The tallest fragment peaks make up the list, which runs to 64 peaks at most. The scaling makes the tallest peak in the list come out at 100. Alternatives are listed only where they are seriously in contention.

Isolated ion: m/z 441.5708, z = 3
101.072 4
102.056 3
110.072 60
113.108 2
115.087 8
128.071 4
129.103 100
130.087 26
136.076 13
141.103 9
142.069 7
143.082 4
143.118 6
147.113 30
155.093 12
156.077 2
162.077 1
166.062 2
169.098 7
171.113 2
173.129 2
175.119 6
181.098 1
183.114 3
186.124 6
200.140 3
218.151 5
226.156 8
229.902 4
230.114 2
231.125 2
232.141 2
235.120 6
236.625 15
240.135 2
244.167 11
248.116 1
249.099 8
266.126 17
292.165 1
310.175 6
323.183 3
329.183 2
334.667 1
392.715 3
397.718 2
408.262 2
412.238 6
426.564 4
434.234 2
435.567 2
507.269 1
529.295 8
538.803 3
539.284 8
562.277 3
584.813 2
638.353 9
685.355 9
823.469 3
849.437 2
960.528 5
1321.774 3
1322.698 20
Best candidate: HQPHK(cam)VTQYK [high]
PTMs: carbamidomethylation on K5; Chemical formula: C59H91N19O16; Monoisotopic mass: 1321.6891 Da; Precursor mass error: +1.1 ppm; Explained intensity: 70%; Bonds covered: 7 of 9; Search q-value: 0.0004; Taxon: Mus musculus; Measured neutral mass: 1321.691 Da
Peaks accounted for:
101.072: imm. Q
110.072: imm. H
129.103: y1-H2O
130.087: y1-NH3
136.076: imm. Y
147.113: y1
230.114: int TQ
235.120: int PH
248.116: b2-H2O
249.099: b2-NH3
266.126: b2
292.165: y2-H2O
310.175: y2
323.183: int HK(cam)
329.183: int VTQ
334.667: b5-NH3++
392.715: b6++
412.238: y6++
434.234: b7-H2O++
435.567: precursor-H2O+++
507.269: b8++
529.295: y8++
539.284: y4
584.813: y9-NH3++
638.353: y5
685.355: b5
823.469: y6
960.528: y7
1322.698: precursor

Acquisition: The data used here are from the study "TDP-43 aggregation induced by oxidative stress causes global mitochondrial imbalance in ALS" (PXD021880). Origin (species): Mus musculus. The proteins underwent trypsin digestion. Data were collected on Q Exactive HF. These are deconvoluted peaks, so an ion of higher charge, the precursor included, can appear at its 1+ m/z.